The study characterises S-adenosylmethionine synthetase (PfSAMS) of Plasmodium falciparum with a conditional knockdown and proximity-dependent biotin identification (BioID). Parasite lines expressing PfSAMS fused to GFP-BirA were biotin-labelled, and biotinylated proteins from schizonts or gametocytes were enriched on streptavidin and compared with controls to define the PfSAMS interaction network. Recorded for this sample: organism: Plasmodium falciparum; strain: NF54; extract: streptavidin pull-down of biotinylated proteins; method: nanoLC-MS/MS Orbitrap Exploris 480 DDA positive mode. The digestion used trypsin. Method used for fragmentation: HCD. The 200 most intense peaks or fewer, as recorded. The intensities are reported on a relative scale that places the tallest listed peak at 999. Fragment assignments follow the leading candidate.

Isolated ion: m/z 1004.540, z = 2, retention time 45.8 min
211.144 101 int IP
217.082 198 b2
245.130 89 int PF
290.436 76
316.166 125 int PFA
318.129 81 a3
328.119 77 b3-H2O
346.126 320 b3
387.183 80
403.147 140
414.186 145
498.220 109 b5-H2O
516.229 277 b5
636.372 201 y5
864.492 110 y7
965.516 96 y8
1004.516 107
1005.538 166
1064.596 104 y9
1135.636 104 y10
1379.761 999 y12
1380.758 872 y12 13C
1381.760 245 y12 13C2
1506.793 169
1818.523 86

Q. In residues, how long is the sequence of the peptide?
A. 18 residues long.

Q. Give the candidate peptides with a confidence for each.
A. TDEIGIPFAVTIDFQTLK
Probability: 0.98